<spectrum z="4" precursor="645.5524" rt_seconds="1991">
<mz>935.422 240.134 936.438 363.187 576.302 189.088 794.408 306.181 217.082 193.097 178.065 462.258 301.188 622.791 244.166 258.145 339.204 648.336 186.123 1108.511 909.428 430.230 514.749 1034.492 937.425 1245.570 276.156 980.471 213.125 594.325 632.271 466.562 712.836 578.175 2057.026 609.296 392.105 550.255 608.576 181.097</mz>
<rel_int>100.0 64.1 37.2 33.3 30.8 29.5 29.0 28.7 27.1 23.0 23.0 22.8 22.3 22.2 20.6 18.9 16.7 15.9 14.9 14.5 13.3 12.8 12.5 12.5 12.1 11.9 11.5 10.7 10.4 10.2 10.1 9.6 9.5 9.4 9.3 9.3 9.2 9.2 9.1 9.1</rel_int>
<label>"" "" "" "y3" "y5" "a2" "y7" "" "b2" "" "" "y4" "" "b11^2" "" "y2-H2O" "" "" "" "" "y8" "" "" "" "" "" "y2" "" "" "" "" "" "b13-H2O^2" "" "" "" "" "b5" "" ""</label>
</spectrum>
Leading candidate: SEYGLKPHTAC[Carbamidomethyl]PTNNDFANVSEK
Assignment confidence: very likely, 90%
Molecular formula: C110H167N31O39S
Error: +1.8 ppm
Matched intensity: 32%
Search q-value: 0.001
Protein match: Meiosis-specific coiled-coil domain-containing protein MEIOC (Meioc, A2AG06)
Taxon: Mus musculus
Precursor neutral mass: 2578.180 Da
Order not shown by the fragments: S1-E2, Y3-L5, K6-C11, P12-N15, F17-A18, E22-K23

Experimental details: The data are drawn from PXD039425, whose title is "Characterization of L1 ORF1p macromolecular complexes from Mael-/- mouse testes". Sampled organism(s): Mus musculus. Sample conditions: strain: C57BL/6; material: testis extract; genotype: Mael knockout; time: 3 months of age; treatment: anti-ORF1p immunoprecipitation; extract: 300 mM KCl wash; rnase treatment: none. Proteins were subjected to digestion with trypsin. Run on Q Exactive, fragmented with HCD.